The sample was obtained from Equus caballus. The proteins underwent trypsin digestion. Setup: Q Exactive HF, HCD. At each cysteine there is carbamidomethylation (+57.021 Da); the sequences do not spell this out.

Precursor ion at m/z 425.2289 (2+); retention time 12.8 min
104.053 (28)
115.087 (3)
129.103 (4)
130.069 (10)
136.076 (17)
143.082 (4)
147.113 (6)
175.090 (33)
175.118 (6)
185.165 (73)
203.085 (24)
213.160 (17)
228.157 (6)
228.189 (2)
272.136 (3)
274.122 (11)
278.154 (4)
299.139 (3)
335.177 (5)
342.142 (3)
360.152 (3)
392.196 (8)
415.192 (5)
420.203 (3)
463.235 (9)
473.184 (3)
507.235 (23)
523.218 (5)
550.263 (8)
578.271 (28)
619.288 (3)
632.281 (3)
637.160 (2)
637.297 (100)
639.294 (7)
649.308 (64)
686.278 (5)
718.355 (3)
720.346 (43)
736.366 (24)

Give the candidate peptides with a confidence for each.
* IVSSAGGMK (99%)

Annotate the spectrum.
{"y1 +K": 147.113, "y2 +M": 278.154, "y3 +G": 335.177, "y4 +G": 392.196, "y5 +A": 463.235, "y6 +S": 550.263, "y7 +S": 637.297, "y8 +V": 736.366, "b2 +IV": 213.160, "y1-H2O": 129.103, "y7-H2O": 619.288, "y8-H2O": 718.355, "a2": 185.165, "imm M": 104.053}
Likely also present: MAAASMNR (2+), giving y1 175.118, b2 203.085, b3 274.122, y3 420.203, y4 507.235, y5 578.271, y6 649.308, y7 720.346